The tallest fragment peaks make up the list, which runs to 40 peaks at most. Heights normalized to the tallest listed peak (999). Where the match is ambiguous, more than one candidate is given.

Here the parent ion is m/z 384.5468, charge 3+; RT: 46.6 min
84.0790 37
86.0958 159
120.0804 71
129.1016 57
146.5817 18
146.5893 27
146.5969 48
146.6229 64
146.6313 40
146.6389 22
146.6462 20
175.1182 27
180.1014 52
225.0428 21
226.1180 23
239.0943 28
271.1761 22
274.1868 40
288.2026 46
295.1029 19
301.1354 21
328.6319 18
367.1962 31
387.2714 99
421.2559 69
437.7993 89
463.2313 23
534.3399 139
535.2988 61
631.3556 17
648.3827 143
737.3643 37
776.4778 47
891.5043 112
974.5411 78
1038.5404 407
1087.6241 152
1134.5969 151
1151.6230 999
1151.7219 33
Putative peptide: LM(ox)DKNFVRI (high)
Formula: C51H86N14O14S | Calculated mass: 1150.6169 Da | Explained intensity: 66% | Bond coverage: 7 of 8 | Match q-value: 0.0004 | Protein match: Mediator of RNA polymerase II transcription subunit 13-like (MED13L, Q71F56) | Protein positions: 134-142
Annotated peaks: imm(L/I) = 86.10, imm(F) = 120.08, y_2-NH3 = 271.18, y_2 = 288.20, b_5-NH3++ = 301.14, y_3 = 387.27, y_4 = 534.34, y_5-NH3 = 631.36, y_5 = 648.38, y_6 = 776.48, y_7 = 891.50, y_8-CH4SO = 974.54, y_8 = 1038.54, precursor = 1151.62

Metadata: Source organism: Homo sapiens. The sample: run type: fraction series; strain: SK-N-MC expressing HLA-A*02:01; material: cells; health: Ewing sarcoma; treatment: untreated; extract: HLA class I peptides (bb7.2 immunoprecipitation); fraction: 2. No protease step here; the peptides were measured undigested. MS instrument: Orbitrap Fusion.